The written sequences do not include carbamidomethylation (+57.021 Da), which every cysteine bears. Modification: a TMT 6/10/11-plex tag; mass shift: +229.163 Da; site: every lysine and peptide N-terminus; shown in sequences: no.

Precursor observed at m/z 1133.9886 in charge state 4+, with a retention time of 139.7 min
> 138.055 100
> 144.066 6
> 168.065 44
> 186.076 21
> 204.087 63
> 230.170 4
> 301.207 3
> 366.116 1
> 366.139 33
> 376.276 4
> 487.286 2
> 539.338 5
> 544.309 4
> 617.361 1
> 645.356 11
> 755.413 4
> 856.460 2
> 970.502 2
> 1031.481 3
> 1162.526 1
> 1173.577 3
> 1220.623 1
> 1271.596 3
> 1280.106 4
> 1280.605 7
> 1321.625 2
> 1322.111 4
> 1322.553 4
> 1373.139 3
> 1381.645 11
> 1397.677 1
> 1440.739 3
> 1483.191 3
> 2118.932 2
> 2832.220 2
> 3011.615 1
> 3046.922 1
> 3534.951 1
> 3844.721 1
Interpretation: AWGTPCEMCPAVNTSEYK carrying about 1972 Da of N-glycan of unsettled composition, taking the precursor as the M+2 isotope peak
Confidence: 90%
Peak labels: 376.276 [y1], 539.338 [y2], 755.413 [y4], 856.460 [y5], 970.502 [y6], 301.207 [b1], 487.286 [b2], 544.309 [b3], 645.356 [b4], 1031.481 [b7], 1162.526 [b8], 1322.553 [b9], 617.361 [a4], 138.055 [HexNAc fragment], 144.066 [HexNAc fragment], 168.065 [HexNAc-2H2O], 186.076 [HexNAc-H2O], 204.087 [HexNAc], 366.139 [HexHexNAc], 1280.106 [Y0^2+], 1381.645 [Y1^2+], 1483.191 [Y2^2+], 230.170 [cleaved tag], 1280.605 [Y0^2+ isotope]

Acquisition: The sample analysed here came from Homo sapiens. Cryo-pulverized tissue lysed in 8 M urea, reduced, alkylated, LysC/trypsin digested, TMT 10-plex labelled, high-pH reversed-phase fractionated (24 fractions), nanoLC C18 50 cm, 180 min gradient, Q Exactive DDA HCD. The sample: material: lung tissue; clinical group: never-smoker lung adenocarcinoma without EGFR or ALK alteration; extract: tryptic peptides, high-pH reversed-phase fraction, global proteome; fraction: 10. The peptides come from proteins digested with trypsin. Mass spectrometer Q Exactive, fragmentation HCD.